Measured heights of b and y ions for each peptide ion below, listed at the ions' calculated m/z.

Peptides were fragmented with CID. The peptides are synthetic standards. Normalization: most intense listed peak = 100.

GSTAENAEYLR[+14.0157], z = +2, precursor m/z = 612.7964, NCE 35
(189.135,6.0)(y1) (302.219,16.0)(y2)
(317.146,5.0)(b4) (446.188,7.0)(b5)
(454.727,3.0)(y7²⁺) (465.282,23.0)(y3)
(490.246,7.0)(y8²⁺) (540.770,20.0)(y9²⁺)
(560.231,6.0)(b6) (584.286,17.0)(y10²⁺)
(594.325,100.0)(y4) (631.268,3.0)(b7)
(665.362,21.0)(y5) (760.311,3.0)(b8)
(779.405,39.0)(y6) (908.447,39.0)(y7)
(923.374,4.0)(b9) (979.484,17.0)(y8)
(1036.458,9.0)(b10)

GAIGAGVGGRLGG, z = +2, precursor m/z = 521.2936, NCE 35
(242.150,5.0)(b3) (246.145,6.0)(y3)
(299.171,7.0)(b4) (370.208,30.0)(b5)
(372.212,2.0)(y9²⁺) (398.725,20.0)(b10²⁺)
(400.722,11.0)(y10²⁺) (402.246,9.0)(y4)
(427.230,14.0)(b6) (455.267,30.0)(b11²⁺)
(457.264,23.0)(y11²⁺) (459.267,40.0)(y5)
(483.778,71.0)(b12²⁺) (516.289,90.0)(y6)
(583.320,12.0)(b8) (615.357,32.0)(y7)
(640.341,3.0)(b9) (672.379,100.0)(y8)
(743.416,18.0)(y9) (796.442,24.0)(b10)
(800.437,45.0)(y10) (909.526,3.0)(b11)
(913.521,1.0)(y11)

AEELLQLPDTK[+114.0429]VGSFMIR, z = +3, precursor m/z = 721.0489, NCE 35
(288.203,3.0)(y2) (330.130,7.0)(b3)
(355.686,2.0)(y6²⁺) (419.243,4.0)(y3)
(443.214,15.0)(b4) (526.289,9.0)(y8²⁺)
(556.298,26.0)(b5) (566.312,6.0)(y4)
(576.813,12.0)(y9²⁺) (634.327,6.0)(y10²⁺)
(653.344,11.0)(y5) (676.856,8.0)(b11²⁺)
(682.853,100.0)(y11²⁺) (684.356,21.0)(b6)
(710.365,45.0)(y6) (739.395,47.0)(y12²⁺)
(754.901,4.0)(b13²⁺) (797.440,34.0)(b7)
(798.417,20.0)(b14²⁺) (803.424,51.0)(y13²⁺)
(809.434,17.0)(y7) (859.967,27.0)(y14²⁺)
(871.952,2.0)(b15²⁺) (894.493,4.0)(b8)
(916.509,21.0)(y15²⁺) (937.472,2.0)(b16²⁺)
(981.030,23.0)(y16²⁺) (994.014,2.0)(b17²⁺)
(1009.520,4.0)(b9) (1051.572,2.0)(y8)
(1110.568,2.0)(b10) (1152.619,1.0)(y9)
(1364.699,3.0)(y11)

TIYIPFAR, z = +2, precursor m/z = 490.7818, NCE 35
(175.119,5.0)(y1) (215.139,29.0)(b2)
(245.642,3.0)(y4²⁺) (246.156,1.0)(y2)
(302.184,7.0)(y5²⁺) (378.202,23.0)(b3)
(383.716,3.0)(y6²⁺) (440.258,2.0)(y7²⁺)
(603.361,14.0)(y5) (766.425,100.0)(y6)

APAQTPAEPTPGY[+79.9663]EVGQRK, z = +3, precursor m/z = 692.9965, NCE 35
(240.134,1.0)(b3) (368.193,6.0)(b4)
(469.241,12.0)(b5) (488.294,7.0)(y4)
(508.732,4.0)(y8²⁺) (557.258,36.0)(y9²⁺)
(587.362,3.0)(y5) (607.782,6.0)(y10²⁺)
(637.330,3.0)(b7) (656.308,23.0)(y11²⁺)
(716.405,2.0)(y6) (756.348,23.0)(y13²⁺)
(766.373,16.0)(b8) (804.875,100.0)(y14²⁺)
(855.398,34.0)(y15²⁺) (954.946,24.0)(y17²⁺)
(964.473,15.0)(b10) (965.938,9.0)(b18²⁺)
(1016.456,4.0)(y8) (1113.509,14.0)(y9)
(1311.609,2.0)(y11)

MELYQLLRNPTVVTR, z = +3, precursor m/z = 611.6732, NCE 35
(261.090,20.0)(b2) (276.167,1.1)(y2)
(336.706,14.7)(y6²⁺) (374.174,10.5)(b3)
(375.235,13.7)(y3) (393.727,3.2)(y7²⁺)
(471.778,21.1)(y8²⁺) (474.303,13.7)(y4)
(524.286,51.6)(b8²⁺) (528.320,14.7)(y9²⁺)
(537.238,4.2)(b4) (575.351,12.6)(y5)
(581.308,20.0)(b9²⁺) (584.862,8.4)(y10²⁺)
(629.834,4.2)(b10²⁺) (648.891,17.9)(y11²⁺)
(665.296,3.2)(b5) (672.404,25.3)(y6)
(680.358,5.3)(b11²⁺) (730.423,62.1)(y12²⁺)
(778.380,45.3)(b6) (779.427,21.1)(b13²⁺)
(786.447,100.0)(y7) (851.486,35.8)(y14²⁺)
(891.464,7.4)(b7) (1047.566,3.2)(b8)
(1161.609,6.3)(b9)

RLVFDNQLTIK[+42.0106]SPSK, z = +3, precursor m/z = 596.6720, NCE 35
(185.134,1.0)(b3²⁺) (234.145,2.0)(y2)
(294.671,2.0)(y5²⁺) (331.198,7.0)(y3)
(351.213,9.0)(y6²⁺) (369.261,7.0)(b3)
(373.203,4.0)(b6²⁺) (401.737,21.0)(y7²⁺)
(418.230,38.0)(y4) (437.233,28.0)(b7²⁺)
(458.279,10.0)(y8²⁺) (493.775,74.0)(b8²⁺)
(516.329,6.0)(b4) (522.308,3.0)(y9²⁺)
(544.298,46.0)(b9²⁺) (579.330,16.0)(y10²⁺)
(588.335,52.0)(y5) (631.356,8.0)(b5)
(636.843,1.0)(y11²⁺) (685.893,55.0)(b11²⁺)
(701.419,40.0)(y6) (710.378,1.0)(y12²⁺)
(729.409,11.0)(b12²⁺) (745.399,6.0)(b6)
(759.912,1.0)(y13²⁺) (777.936,3.0)(b13²⁺)
(802.467,100.0)(y7) (821.452,15.0)(b14²⁺)
(873.458,30.0)(b7) (915.551,14.0)(y8)
(986.542,12.0)(b8) (1087.589,4.0)(b9)

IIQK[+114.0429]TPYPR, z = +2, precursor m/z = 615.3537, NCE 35
(175.119,2.0)(y1) (227.175,14.0)(b2)
(272.172,28.0)(y2) (299.190,2.0)(b4²⁺)
(355.234,20.0)(b3) (435.235,9.0)(y3)
(502.270,100.0)(y7²⁺) (528.298,3.0)(b8²⁺)
(532.288,89.0)(y4) (558.812,58.0)(y8²⁺)
(597.372,66.0)(b4) (633.336,65.0)(y5)
(698.420,45.0)(b5) (795.472,3.0)(b6)
(875.473,54.0)(y6) (958.536,23.0)(b7)
(1003.532,43.0)(y7) (1055.588,3.0)(b8)

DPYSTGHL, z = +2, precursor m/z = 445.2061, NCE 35
(213.087,18.0)(b2) (214.119,2.0)(y4²⁺)
(269.161,4.0)(y2) (326.182,13.0)(y3)
(339.166,30.0)(y6²⁺) (376.150,35.0)(b3)
(379.659,22.0)(b7²⁺) (387.693,44.0)(y7²⁺)
(427.230,100.0)(y4) (463.182,11.0)(b4)
(514.262,83.0)(y5) (564.230,3.0)(b5)
(621.251,2.0)(b6) (677.325,50.0)(y6)
(758.310,4.0)(b7)